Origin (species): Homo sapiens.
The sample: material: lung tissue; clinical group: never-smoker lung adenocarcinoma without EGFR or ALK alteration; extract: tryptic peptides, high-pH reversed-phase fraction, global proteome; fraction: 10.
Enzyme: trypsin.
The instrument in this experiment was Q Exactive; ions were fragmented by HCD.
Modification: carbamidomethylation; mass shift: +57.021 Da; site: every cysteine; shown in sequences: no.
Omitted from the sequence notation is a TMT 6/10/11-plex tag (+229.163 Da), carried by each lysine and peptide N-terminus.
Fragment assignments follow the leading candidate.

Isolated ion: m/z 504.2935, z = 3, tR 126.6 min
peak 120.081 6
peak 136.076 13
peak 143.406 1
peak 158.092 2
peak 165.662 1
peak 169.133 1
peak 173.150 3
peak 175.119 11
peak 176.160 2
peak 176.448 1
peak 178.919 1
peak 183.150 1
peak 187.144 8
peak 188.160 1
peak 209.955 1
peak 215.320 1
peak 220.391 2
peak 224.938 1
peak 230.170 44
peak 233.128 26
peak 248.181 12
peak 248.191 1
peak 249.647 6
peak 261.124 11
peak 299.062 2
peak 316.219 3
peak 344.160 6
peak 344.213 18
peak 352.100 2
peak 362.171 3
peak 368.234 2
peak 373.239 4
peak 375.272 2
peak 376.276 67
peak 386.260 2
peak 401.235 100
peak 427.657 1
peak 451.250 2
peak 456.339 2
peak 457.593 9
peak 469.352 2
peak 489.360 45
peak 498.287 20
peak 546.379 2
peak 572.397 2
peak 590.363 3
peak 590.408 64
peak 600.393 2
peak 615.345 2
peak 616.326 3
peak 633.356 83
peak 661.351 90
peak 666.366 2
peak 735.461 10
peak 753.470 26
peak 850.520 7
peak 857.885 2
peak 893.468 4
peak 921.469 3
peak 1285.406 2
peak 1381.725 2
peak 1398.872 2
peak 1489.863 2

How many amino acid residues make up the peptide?
It contains 9 residues.

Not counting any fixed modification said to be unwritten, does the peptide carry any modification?
No.

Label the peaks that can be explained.
136.076 [immonium Y], 230.170 [intact tag], 233.128 [PY-CO internal], 261.124 [PY internal], 316.219 [a1], 344.160 [PYT-H2O internal], 344.213 [b1], 362.171 [PYT internal], 368.234 [y4-H2O++], 373.239 [a2], 376.276 [y1], 401.235 [b2], 489.360 [y2], 498.287 [b3], 572.397 [y3-H2O], 590.408 [y3], 633.356 [a4], 661.351 [b4], 735.461 [y4-H2O], 753.470 [y4], 850.520 [y5], 893.468 [a6], 921.469 [b6]

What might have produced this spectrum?
NGPYPYTLK
Confidence: confident

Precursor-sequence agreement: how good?
The calculated m/z is 504.2938, so the error is -0.7 ppm.

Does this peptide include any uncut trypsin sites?
Zero missed sites.

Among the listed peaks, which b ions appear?
b1, b2, b3, b4 and b6.